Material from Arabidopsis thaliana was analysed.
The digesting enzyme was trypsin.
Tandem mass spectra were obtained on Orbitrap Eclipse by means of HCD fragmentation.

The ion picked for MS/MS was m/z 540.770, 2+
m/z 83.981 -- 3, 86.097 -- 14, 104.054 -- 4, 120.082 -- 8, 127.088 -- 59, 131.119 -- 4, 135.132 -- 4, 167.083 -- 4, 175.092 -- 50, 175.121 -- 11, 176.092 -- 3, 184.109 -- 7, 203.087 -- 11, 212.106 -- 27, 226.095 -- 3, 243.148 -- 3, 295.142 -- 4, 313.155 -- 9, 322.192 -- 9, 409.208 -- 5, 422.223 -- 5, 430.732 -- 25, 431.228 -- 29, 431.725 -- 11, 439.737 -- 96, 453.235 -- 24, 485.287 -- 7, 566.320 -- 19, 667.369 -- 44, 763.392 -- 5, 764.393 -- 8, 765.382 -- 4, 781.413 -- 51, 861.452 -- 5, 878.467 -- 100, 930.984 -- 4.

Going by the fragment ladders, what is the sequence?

A neutral mass of 1079.525 Da follows from the precursor at m/z 540.770 with charge 2+.

For the y series, read from the C-terminus and start from water plus a proton (19.018):
y1 175.121: +156.103 = R
y2 322.192: +147.071 = F
y3 453.235: +131.043 = M
y4 566.320: +113.085 = L/I
y5 667.369: +101.049 = T
y6 781.413: +114.044 = N
y7 878.467: +97.054 = P
Delta (MH+ - last y): 202.07 = a gap, perhaps A + M, or C + V, or D + S

Reading, N- to C-terminus: [202.07]PNTLMFR (unresolved stretches are given as masses). L stands for leucine or isoleucine, which have the same mass.

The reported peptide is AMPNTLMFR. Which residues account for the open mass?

202.07 Da is AM, whose residues add up to 202.078.
Total: 1079.526 Da calculated, 1079.525 Da from the precursor.

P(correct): 99%
Annotated peaks: imm. L/I at 86.097; imm. M at 104.054; imm. F at 120.082; a2 at 175.092; y1 at 175.121; int PN-CO at 184.109; b2 at 203.087; int PN at 212.106; int PNT-H2O at 295.142; int PNT at 313.155; y2 at 322.192; y7-H2O++ at 430.732; y7-NH3++ at 431.228; y7++ at 439.737; y3 at 453.235; y4 at 566.320; y5 at 667.369; y6-NH3 at 764.393; y6 at 781.413; y7 at 878.467